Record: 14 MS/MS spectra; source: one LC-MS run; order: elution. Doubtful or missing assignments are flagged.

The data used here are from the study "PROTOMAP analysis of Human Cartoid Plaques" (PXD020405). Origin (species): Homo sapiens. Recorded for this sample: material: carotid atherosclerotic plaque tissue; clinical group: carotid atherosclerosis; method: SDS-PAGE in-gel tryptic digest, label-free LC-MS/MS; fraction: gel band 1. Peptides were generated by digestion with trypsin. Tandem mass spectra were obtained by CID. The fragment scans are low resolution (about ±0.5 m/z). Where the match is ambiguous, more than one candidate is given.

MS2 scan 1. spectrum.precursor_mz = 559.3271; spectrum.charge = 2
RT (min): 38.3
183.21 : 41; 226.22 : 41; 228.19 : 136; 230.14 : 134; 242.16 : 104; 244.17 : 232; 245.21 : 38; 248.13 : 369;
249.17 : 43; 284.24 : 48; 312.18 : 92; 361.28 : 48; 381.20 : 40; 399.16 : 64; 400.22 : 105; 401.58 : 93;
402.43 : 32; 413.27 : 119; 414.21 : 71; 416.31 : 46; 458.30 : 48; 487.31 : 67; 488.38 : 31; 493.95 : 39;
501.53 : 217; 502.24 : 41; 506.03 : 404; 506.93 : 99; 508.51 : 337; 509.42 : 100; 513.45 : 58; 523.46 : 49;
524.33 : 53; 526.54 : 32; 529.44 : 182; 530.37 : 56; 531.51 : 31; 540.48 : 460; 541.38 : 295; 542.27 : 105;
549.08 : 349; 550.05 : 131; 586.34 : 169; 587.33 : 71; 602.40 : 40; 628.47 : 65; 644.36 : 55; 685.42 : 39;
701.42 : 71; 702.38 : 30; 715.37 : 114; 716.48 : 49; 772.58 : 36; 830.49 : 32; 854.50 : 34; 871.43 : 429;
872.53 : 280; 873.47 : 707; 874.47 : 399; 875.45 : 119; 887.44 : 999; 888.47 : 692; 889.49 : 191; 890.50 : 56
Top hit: LKTKDEPQR selected as M+3 [fairly confident]
Interpreted peaks: b2 242.16; y3 400.22; y8^2+ 501.53; y4 529.44; y4 isotope 530.37; precursor-18^2+ 549.08; b5 586.34; b5 isotope 587.33; y5 644.36; b6 715.37; b6 isotope 716.48; y7 873.47; y7 isotope 874.47

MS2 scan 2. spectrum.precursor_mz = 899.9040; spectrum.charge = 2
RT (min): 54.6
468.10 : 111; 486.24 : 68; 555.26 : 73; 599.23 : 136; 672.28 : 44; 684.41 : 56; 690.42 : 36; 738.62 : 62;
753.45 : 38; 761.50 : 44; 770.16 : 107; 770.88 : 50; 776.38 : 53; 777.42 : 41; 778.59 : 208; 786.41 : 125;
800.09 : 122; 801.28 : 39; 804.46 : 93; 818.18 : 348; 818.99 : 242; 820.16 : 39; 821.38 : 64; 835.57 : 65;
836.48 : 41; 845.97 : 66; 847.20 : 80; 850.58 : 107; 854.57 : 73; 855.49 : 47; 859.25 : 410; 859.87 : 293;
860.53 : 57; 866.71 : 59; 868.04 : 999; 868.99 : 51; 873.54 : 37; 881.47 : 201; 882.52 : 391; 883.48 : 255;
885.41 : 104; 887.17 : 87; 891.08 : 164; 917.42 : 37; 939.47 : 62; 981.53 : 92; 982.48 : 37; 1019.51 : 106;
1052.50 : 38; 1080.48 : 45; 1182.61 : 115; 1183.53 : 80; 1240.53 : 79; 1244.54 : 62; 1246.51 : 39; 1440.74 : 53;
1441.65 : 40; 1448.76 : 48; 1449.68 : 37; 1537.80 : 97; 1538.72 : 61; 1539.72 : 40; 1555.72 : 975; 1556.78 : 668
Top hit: (fo)-GDTTTLYSQGGHGHDPK [fairly confident]
Interpreted peaks: b5-18 486.24; b6-18 599.23; y6-18 672.28; y6 690.42; b15^2+ 778.59; y8-18 786.41; y15^2+ 800.09; y8 804.46; precursor-18^2+ 891.08; y10 1019.51; b10 1052.50; y11 1182.61; y11 isotope 1183.53; b12 1246.51; b14 1440.74; b14 isotope 1441.65; b15-18 1537.80; b15 1555.72; b15 isotope 1556.78

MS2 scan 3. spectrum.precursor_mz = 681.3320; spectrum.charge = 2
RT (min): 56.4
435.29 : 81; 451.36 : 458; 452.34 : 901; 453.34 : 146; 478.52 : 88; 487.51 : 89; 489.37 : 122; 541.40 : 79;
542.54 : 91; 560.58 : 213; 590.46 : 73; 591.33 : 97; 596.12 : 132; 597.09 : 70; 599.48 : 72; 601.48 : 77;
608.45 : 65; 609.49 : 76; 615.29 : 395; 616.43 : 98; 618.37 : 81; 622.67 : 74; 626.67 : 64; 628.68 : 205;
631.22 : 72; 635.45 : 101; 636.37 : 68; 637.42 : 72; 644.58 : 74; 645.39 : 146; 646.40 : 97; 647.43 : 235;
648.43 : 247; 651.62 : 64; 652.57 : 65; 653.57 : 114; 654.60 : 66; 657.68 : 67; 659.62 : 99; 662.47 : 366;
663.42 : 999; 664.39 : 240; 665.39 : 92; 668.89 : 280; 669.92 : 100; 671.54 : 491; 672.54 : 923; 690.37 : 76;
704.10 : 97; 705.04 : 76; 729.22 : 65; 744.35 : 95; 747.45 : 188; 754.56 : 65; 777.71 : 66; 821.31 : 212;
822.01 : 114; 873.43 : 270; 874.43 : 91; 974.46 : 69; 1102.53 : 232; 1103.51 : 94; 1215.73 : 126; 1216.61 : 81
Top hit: (fo)-VRESDEETQIK [doubtful]; else VRES(fo)DEETQIK [doubtful]
Interpreted peaks (first sequence): y4 489.37; b5 615.29; b5 isotope 616.43; y5 618.37; precursor-18^2+ 672.54; b6 744.35; y6 747.45; b7 873.43; b7 isotope 874.43; b8 974.46; b9 1102.53; b9 isotope 1103.51; b10 1215.73

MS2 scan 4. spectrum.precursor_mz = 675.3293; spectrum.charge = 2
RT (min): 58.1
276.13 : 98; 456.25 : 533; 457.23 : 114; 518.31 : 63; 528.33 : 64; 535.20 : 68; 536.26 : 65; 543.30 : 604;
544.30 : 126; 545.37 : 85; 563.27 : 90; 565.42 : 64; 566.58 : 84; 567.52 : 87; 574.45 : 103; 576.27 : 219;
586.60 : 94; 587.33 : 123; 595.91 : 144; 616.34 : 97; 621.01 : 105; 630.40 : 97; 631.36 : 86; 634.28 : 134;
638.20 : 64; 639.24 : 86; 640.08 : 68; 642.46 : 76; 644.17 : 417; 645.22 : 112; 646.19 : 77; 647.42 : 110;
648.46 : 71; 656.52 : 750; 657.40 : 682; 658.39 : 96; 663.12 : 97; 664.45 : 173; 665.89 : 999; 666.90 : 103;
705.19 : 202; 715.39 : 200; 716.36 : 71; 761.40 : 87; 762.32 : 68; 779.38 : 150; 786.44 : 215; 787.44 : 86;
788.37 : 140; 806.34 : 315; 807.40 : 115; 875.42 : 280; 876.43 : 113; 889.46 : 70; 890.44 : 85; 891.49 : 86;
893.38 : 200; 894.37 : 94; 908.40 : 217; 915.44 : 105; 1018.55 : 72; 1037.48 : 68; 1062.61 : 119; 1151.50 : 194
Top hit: SAQFEAATSPSPR selected as M+1 [confident]
Interpreted peaks: y4 456.25; y4 isotope 457.23; a5 535.20; y5 543.30; y5 isotope 544.30; b5 563.27; y11^2+ 595.91; b6-18 616.34; b6 634.28; y6 644.17; y6 isotope 645.22; precursor-18^2+ 665.89; b7 705.19; y7 715.39; y7 isotope 716.36; y8 786.44; y8 isotope 787.44; b8-18 788.37; b8 806.34; b8 isotope 807.40; b9-18 875.42; b9-18 isotope 876.43; b9 893.38; b9 isotope 894.37; y9 915.44; y10 1062.61

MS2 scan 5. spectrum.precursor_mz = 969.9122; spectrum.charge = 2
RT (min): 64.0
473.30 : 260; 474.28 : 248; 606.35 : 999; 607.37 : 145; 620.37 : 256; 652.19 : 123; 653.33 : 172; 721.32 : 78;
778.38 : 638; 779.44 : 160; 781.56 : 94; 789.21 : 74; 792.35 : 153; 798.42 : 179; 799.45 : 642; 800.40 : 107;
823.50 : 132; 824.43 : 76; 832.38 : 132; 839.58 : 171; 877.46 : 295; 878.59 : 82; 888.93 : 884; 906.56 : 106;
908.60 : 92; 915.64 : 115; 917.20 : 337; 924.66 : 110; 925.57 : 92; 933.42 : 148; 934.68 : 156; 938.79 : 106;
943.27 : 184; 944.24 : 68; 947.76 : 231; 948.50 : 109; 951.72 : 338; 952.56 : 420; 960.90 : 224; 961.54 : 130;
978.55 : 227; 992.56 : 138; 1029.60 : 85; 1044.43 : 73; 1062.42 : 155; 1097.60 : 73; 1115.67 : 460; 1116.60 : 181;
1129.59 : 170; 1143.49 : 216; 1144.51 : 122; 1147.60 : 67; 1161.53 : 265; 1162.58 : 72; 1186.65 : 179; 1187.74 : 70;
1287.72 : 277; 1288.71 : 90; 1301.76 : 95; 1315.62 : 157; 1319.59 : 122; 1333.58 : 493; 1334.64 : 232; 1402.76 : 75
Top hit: TC(pam)TC(cam)DTAHTVGDGLTC(cam)R [leaning]
Interpreted peaks: y5 606.35; y5 isotope 607.37; b5 652.19; y6 721.32; y7 778.38; y7 isotope 779.44; y15^2+ 832.38; y8 877.46; y8 isotope 878.59; a8 933.42; precursor-18^2+ 960.90; y9 978.55; b9-18 1044.43; b9 1062.42; y10-18 1097.60; y10 1115.67; y10 isotope 1116.60; b10-18 1143.49; b10-18 isotope 1144.51; b10 1161.53; b10 isotope 1162.58; y11 1186.65; y11 isotope 1187.74; y12 1287.72; y12 isotope 1288.71; b12-18 1315.62; b12 1333.58; b12 isotope 1334.64; y13 1402.76

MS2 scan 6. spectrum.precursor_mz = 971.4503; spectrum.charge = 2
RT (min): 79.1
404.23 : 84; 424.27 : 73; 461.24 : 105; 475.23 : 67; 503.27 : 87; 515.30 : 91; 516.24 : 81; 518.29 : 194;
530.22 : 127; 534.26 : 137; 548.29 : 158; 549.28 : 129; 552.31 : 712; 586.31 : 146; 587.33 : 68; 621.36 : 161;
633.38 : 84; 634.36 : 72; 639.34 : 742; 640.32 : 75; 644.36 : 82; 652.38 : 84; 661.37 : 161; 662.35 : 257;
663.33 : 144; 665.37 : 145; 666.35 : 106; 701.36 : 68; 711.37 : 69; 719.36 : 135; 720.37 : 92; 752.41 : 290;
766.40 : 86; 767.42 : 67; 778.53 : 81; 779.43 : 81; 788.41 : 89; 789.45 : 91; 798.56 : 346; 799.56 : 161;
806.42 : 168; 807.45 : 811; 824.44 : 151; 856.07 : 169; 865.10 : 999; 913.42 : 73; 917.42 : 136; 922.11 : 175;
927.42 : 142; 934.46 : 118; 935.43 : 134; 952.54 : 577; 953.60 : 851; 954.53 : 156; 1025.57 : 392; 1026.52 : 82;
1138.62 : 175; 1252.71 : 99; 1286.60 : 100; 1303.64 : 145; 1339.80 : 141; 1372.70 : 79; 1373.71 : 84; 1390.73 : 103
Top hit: VNN(deam)GGC(cam)SNLC(cam)LLSPGGGHK [fairly confident]; else VN(deam)NGGC(cam)SNLC(cam)LLSPGGGHK [doubtful]
Interpreted peaks (first sequence): y9-18^2+ 424.27; y6-18 534.26; y6 552.31; y7-18 621.36; y7 639.34; y7 isotope 640.32; a7 662.35; y8 752.41; y16-18^2+ 798.56; y16^2+ 807.45; y17^2+ 865.10; b9 917.42; y18^2+ 922.11; y10 1025.57; y10 isotope 1026.52; y11 1138.62; y12 1252.71; b12-17 1286.60; b12 1303.64; y13 1339.80; b13-18 1372.70; b13 1390.73

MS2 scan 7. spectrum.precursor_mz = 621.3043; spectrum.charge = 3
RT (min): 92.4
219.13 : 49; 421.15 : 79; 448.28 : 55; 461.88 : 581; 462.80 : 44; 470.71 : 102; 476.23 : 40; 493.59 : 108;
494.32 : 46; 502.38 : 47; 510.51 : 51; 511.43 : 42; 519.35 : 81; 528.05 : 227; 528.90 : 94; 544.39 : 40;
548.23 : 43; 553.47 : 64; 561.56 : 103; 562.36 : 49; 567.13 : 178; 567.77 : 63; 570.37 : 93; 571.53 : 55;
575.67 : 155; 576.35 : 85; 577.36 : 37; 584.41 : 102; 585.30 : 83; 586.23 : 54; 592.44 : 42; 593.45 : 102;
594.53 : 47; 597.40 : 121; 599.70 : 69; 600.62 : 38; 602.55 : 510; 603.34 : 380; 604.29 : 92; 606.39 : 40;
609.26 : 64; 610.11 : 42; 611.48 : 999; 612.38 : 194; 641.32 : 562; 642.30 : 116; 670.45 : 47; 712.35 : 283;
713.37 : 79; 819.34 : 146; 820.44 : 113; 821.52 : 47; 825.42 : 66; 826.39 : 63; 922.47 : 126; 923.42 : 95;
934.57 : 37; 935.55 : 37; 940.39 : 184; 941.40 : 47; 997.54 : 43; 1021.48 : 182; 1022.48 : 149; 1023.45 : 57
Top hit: C(cam)KD(me)GFFGNPLAPNPADK [doubtful]; else C(cam)K(me)DGFFGNPLAPNPADK [doubtful]
Interpreted peaks (first sequence): y9^2+ 461.88; b8^2+ 470.71; y5 544.39; b10^2+ 575.67; b11-18^2+ 602.55; b11^2+ 611.48; y6 641.32; y6 isotope 642.30; y7 712.35; y7 isotope 713.37; y8 825.42; y9 922.47; y9 isotope 923.42; b8 940.39; b8 isotope 941.40

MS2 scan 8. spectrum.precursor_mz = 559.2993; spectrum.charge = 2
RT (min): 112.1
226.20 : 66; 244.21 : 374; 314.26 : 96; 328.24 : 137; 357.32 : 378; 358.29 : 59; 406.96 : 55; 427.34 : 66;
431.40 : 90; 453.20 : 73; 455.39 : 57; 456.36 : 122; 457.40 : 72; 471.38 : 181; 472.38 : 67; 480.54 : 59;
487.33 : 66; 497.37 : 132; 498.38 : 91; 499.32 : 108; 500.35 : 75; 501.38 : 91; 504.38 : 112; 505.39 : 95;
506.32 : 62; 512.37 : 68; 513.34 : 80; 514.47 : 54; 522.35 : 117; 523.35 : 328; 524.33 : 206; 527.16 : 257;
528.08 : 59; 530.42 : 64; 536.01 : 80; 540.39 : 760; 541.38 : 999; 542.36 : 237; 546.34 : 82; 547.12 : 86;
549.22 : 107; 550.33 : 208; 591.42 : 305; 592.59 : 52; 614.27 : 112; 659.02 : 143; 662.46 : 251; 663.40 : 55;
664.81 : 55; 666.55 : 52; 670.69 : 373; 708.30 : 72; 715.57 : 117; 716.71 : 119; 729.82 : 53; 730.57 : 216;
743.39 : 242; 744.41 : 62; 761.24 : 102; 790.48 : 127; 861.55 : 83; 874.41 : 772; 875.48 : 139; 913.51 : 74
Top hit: (fo)-LDAQASFLPK [fairly confident]
Interpreted peaks: y2-18 226.20; y2 244.21; b3 328.24; y3 357.32; y3 isotope 358.29; y8^2+ 431.40; b4 456.36; y4-17 487.33; a5 499.32; y4 504.38; b5 527.16; b5 isotope 528.08; precursor-18^2+ 550.33; y5 591.42; y5 isotope 592.59; b6 614.27; y6 662.46; y6 isotope 663.40; b7-18 743.39; y7 790.48; y8 861.55; b8 874.41; b8 isotope 875.48

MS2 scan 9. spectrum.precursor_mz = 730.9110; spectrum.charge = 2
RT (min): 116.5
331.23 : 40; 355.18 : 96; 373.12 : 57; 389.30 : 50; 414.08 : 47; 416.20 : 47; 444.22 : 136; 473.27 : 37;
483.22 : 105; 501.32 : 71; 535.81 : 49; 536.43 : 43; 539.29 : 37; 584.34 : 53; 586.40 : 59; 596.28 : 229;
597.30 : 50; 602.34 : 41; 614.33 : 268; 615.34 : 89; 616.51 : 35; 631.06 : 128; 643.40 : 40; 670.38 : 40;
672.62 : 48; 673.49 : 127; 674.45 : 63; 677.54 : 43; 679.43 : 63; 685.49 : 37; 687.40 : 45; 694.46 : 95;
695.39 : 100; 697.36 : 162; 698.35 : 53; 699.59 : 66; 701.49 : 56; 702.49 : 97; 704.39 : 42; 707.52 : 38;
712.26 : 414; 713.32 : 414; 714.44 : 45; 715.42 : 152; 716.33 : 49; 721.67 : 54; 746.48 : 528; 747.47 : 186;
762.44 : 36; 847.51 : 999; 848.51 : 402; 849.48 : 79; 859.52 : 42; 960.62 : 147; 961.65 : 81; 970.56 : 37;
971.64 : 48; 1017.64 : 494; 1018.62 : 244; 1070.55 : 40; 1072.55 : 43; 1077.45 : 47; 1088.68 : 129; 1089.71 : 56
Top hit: LSD(cam)AGITPLFLTR [leaning]
Interpreted peaks: b3-18 355.18; b3 373.12; y3 389.30; a4 416.20; b4 444.22; a5 473.27; b5-18 483.22; b5 501.32; y4 536.43; b6-18 596.28; b6-18 isotope 597.30; b6 614.33; b6 isotope 615.34; y11^2+ 631.06; a7 687.40; b7-18 697.36; b7-18 isotope 698.35; b7 715.42; b7 isotope 716.33; y6 746.48; y6 isotope 747.47; y7 847.51; y7 isotope 848.51; y8 960.62; y8 isotope 961.65; y9 1017.64; y9 isotope 1018.62; b10 1072.55; y10 1088.68; y10 isotope 1089.71

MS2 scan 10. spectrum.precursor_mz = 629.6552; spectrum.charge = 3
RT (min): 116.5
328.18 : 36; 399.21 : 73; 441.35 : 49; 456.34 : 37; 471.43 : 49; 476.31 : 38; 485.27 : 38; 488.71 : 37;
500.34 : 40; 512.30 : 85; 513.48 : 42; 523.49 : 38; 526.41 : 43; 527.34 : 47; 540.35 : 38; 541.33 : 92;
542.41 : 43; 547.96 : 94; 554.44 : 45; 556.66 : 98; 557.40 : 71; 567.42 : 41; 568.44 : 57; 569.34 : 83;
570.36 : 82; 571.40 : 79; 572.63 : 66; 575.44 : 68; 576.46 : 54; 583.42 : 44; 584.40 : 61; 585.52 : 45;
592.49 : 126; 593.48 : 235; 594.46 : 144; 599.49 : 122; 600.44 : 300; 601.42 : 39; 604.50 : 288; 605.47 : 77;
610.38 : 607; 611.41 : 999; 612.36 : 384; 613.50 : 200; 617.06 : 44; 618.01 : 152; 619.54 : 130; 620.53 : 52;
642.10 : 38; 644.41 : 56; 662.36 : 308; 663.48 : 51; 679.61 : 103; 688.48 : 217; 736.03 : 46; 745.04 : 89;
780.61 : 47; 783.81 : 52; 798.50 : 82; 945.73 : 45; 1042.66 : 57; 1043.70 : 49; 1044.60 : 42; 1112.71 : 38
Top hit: (fo)-DLAALGDKVNSLGETAER [leaning]
Interpreted peaks: b3 328.18; b4 399.21; b9^2+ 456.34; y4 476.31; b5 512.30; a6 541.33; b11-18^2+ 547.96; b11^2+ 556.66; b6 569.34; y11-18^2+ 593.48; b12-18^2+ 604.50; b13^2+ 642.10; y6-18 644.41; y6 662.36; y6 isotope 663.48; y13-18^2+ 679.61; y13^2+ 688.48; y14^2+ 745.04; y15^2+ 780.61; b11 1112.71

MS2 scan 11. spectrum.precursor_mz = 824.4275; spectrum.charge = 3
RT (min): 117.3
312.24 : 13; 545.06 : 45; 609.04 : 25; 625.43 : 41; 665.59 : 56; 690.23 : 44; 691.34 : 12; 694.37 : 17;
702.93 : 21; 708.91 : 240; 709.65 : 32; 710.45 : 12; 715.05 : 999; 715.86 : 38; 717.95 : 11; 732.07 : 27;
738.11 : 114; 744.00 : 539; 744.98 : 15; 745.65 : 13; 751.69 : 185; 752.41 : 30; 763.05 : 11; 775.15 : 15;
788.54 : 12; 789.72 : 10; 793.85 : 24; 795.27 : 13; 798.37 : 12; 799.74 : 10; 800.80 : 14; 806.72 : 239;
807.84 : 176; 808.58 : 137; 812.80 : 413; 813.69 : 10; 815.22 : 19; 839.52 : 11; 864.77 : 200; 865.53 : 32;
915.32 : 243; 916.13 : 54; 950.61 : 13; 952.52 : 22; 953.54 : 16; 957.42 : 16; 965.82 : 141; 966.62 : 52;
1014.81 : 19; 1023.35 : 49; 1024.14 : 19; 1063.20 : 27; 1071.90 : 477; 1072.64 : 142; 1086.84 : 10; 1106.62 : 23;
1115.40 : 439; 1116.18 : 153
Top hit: EISPDTTLLD(cam)LQNNDISELRK [leaning]; else EISPDTTLLDLQNND(cam)ISELRK [doubtful]
Interpreted peaks (first sequence): y10^2+ 609.04; b6-18 625.43; y11^2+ 665.59; y18-18^3+ 708.91; y18^3+ 715.05; y19-18^3+ or y19-17^3+ 738.11; y19^3+ 744.00; y12^2+ 751.69; b14^2+ 806.72; y14^2+ 864.77; y15^2+ 915.32; b9-18 952.52; b9-18 isotope 953.54; y16^2+ 965.82; y17^2+ 1023.35; y18^2+ 1071.90; y19^2+ 1115.40

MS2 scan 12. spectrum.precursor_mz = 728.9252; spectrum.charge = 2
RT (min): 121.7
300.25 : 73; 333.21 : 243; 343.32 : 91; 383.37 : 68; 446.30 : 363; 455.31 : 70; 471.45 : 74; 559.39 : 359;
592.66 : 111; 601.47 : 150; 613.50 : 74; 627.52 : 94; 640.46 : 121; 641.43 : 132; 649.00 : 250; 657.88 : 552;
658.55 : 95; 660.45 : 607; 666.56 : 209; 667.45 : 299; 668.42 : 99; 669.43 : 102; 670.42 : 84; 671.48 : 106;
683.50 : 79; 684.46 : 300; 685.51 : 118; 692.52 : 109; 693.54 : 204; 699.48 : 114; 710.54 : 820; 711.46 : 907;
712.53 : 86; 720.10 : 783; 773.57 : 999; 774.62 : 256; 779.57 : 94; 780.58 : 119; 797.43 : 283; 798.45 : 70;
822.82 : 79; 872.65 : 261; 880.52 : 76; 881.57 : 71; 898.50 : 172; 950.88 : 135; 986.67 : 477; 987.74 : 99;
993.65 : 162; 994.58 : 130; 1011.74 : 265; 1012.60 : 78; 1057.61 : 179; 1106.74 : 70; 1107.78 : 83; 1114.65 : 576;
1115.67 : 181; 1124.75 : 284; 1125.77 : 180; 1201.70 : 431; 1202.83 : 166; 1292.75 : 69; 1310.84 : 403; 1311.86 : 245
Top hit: AALSGANVLTLIE(cam)K [fairly confident]
Interpreted peaks: y2 333.21; b4 343.32; y3 446.30; b6 471.45; y4 559.39; y11^2+ 601.47; y12^2+ 657.88; y5 660.45; b8-17 667.45; b8-17 isotope 668.42; b8 684.46; b8 isotope 685.51; y13^2+ 693.54; precursor-18^2+ 720.10; y6 773.57; y6 isotope 774.62; b9-18 779.57; b9-17 780.58; b9 797.43; b9 isotope 798.45; y7 872.65; b10-18 880.52; b10 898.50; y8 986.67; y8 isotope 987.74; b11-18 993.65; b11 1011.74; b11 isotope 1012.60; y9 1057.61; b12-18 1106.74; b12-17 1107.78; y10 1114.65; y10 isotope 1115.67; b12 1124.75; b12 isotope 1125.77; y11 1201.70; y11 isotope 1202.83; b13-18 1292.75; b13 1310.84; b13 isotope 1311.86

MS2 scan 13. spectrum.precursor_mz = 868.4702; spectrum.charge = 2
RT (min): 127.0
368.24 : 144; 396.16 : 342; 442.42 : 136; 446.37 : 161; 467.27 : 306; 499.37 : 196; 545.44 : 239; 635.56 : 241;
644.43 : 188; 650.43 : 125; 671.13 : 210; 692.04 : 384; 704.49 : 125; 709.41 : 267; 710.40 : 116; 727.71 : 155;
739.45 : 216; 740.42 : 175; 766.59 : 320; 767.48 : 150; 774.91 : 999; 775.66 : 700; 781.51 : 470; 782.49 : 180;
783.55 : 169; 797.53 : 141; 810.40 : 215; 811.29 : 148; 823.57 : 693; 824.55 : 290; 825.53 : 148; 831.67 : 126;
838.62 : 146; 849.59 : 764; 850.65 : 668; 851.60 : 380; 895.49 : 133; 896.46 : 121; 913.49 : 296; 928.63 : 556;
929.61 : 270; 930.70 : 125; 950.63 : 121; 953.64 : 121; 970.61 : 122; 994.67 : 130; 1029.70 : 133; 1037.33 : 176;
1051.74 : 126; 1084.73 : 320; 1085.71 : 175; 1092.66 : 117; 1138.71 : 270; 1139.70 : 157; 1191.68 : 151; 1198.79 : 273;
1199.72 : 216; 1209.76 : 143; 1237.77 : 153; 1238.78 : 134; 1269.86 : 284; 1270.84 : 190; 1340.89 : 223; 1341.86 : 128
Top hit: ANN(-nh3)IAANGVFHVVTGLR [leaning]; else AN(-nh3)NIAANGVFHVVTGLR [doubtful]
Interpreted peaks (first sequence): a4 368.24; b4 396.16; y4 446.37; b5 467.27; y5 545.44; y12^2+ 635.56; y6 644.43; y13^2+ 671.13; b8 709.41; b8 isotope 710.40; y14^2+ 727.71; y7 781.51; y7 isotope 782.49; y8 928.63; y8 isotope 929.61; y10 1084.73; y10 isotope 1085.71; b11 1092.66; b12 1191.68; y11 1198.79; y11 isotope 1199.72; y12 1269.86; y12 isotope 1270.84; y13 1340.89; y13 isotope 1341.86

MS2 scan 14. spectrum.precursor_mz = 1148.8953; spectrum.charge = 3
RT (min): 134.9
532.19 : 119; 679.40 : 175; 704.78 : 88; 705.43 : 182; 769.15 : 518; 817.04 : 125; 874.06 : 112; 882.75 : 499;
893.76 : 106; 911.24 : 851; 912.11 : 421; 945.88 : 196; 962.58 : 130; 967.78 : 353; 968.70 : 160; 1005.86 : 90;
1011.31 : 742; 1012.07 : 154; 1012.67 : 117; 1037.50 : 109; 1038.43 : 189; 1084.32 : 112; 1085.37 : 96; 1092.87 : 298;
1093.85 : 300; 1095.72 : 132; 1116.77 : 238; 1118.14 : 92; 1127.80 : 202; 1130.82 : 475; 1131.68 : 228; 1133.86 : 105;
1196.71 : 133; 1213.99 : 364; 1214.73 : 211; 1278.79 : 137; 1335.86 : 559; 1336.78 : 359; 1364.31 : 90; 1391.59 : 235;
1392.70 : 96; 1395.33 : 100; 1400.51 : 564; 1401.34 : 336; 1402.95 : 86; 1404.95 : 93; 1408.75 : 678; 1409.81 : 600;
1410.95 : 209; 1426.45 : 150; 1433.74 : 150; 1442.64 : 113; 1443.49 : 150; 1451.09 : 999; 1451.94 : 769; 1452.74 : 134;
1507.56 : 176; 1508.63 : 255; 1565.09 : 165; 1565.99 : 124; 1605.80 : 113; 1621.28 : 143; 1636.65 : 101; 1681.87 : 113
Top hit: TTIDLTEDENQYSIGN(deam)LKPDTEYEVSLISR [tentative]; else TTIDLTEDEN(deam)QYSIGNLKPDTEYEVSLISR [doubtful]
Interpreted peaks (first sequence): y13^2+ 769.15; y15-18^2+ 874.06; y15^2+ 882.75; y16^2+ 911.24; y17^2+ or y25^3+ 967.78; y26^3+ 1005.86; y18^2+ 1011.31; y9 1095.72; y10 1196.71; y21^2+ 1213.99; y22^2+ 1278.79; y23^2+ 1335.86; y12-17 or y24-18^2+ 1391.59; y24^2+ 1400.51; y12 1408.75; y12 isotope 1409.81; y25^2+ 1451.09; b14-18 1605.80